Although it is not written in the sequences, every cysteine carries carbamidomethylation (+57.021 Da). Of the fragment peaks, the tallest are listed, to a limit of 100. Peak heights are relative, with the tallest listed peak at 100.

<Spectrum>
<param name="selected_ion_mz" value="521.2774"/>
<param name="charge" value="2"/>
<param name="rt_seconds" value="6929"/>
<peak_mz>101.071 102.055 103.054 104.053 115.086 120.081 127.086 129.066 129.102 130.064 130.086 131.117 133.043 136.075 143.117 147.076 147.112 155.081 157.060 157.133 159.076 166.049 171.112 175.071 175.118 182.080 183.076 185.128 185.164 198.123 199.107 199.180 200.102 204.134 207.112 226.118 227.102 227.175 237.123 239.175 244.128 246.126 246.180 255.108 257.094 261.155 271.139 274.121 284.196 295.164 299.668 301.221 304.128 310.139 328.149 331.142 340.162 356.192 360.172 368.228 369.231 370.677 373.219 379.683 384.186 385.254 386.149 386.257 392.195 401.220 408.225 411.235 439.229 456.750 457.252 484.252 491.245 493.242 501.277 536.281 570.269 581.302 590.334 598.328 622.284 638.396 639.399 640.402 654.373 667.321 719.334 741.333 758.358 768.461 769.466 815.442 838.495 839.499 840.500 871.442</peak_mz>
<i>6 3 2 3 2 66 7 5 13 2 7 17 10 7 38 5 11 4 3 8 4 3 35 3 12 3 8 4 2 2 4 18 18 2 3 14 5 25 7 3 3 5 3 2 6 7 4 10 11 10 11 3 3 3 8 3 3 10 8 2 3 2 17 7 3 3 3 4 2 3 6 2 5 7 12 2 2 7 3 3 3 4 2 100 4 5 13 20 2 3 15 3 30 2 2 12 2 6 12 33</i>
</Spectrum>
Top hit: AVLCPQPTR, probability 0.99
Modified residues: only the fixed ones | Molecular formula: C44H76N14O13S | Calculated monoisotopic mass: 1040.5437 Da | Precursor mass error: -3.3 ppm | Share of listed intensity explained: 38%
Fragment matches: {"Imm-Q": 101.071, "Imm-C(cam)": 133.043, "a2": 143.117, "b2": 171.112, "y1": 175.118, "b3": 284.196, "y5(2+)": 299.668, "y3-NH3": 356.192, "y6-H2O(2+)": 370.677, "y3": 373.219, "y6(2+)": 379.683, "int. CPQ": 386.149, "y4-NH3": 484.252, "y4": 501.277, "y5-NH3": 581.302, "y5": 598.328, "y6-NH3": 741.333, "y6": 758.358, "y7": 871.442}

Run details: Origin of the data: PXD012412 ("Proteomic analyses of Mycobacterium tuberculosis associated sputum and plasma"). Organisms in this study: Mycobacterium tuberculosis and Homo sapiens. Proteins digested by filter-aided sample preparation (FASP) with trypsin; shotgun LC-MS/MS on an Ultimate 3000 nano-LC coupled to a Q Exactive mass spectrometer, data-dependent acquisition. Experimental condition: extract: FASP tryptic digest. The protein sample was treated with trypsin for digestion. For these measurements the instrument was Q Exactive and fragmentation was done by HCD.